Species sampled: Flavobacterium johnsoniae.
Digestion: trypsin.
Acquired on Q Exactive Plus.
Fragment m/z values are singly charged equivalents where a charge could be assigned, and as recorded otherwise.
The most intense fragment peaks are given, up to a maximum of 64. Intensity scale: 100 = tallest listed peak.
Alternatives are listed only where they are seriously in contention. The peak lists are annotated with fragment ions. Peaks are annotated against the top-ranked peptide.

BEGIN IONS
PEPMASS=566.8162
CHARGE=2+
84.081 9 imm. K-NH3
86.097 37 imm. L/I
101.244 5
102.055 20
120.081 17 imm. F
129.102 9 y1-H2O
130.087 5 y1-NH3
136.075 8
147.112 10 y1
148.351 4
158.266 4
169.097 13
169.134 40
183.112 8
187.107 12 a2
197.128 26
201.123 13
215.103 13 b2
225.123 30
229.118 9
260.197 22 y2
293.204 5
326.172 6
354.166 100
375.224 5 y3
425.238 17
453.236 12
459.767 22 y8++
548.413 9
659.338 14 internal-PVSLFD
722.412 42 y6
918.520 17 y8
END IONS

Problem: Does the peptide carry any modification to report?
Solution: Nope.

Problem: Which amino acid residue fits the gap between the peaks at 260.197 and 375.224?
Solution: The spacing comes out at 115.027. That corresponds to aspartate (D), residue mass 115.027.

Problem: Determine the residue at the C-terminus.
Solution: Lysine (K).

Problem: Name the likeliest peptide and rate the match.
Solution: VDPVSLFDIK (confidence 0.99)

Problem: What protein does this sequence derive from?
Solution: Xaa-Pro dipeptidyl-peptidase C-terminal domain-containing protein (SAMN05444388_10272, A0A1M5IG32), residues 324 to 333.

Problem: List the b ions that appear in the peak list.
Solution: b2.

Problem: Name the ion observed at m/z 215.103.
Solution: The peak at m/z 215.103 belongs to b2, i.e. the first 2 residues (VD), charge 1+.